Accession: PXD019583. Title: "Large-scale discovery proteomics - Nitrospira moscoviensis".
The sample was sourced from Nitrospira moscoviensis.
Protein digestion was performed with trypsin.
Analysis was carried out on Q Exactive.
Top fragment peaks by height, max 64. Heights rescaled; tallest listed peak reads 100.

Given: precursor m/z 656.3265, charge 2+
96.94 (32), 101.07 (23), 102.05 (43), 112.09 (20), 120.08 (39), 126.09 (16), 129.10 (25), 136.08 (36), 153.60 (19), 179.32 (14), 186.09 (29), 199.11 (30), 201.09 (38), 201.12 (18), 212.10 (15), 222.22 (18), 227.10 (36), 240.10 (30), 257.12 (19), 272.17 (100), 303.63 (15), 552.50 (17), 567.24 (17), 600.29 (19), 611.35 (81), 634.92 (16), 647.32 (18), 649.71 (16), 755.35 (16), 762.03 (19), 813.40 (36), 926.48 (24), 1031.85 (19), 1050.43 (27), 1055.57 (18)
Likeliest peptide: QGAEISDLPEPR (confidence 99%)
Modified residues: none
Elemental formula: C55H90N16O21
Monoisotopic mass: 1310.6466 Da
Mass error: -6.2 ppm
Share of listed intensity explained: 44%
Cleavages seen: 6 of 11
From protein: FemAB-related protein, PEP-CTERM system-associated (NITMOv2_3398, A0A0K2GFP8)
Residues: 123-134
Taxon: Nitrospira moscoviensis
Measured neutral mass: 1310.638 Da
Residues whose order the peaks leave open: Q1-G2, S6-D7, L8-E10, P11-R12
Fragment assignments:
96.94 32 ?
101.07 23 a1
102.05 43 immonium E
112.09 20 immonium R-NH3
120.08 39 ?
126.09 16 ?
129.10 25 ?
136.08 36 ?
153.60 19 ?
179.32 14 ?
186.09 29 b2
199.11 30 ?
201.09 38 ?
201.12 18 ?
212.10 15 ?
222.22 18 ?
227.10 36 ?
240.10 30 b3-NH3
257.12 19 b3
272.17 100 y2
303.63 15 ?
552.50 17 ?
567.24 17 ?
600.29 19 ?
611.35 81 y5
634.92 16 ?
647.32 18 precursor-H2O^2
649.71 16 ?
755.35 16 ?
762.03 19 ?
813.40 36 y7
926.48 24 y8
1031.85 19 ?
1050.43 27 ?
1055.57 18 ?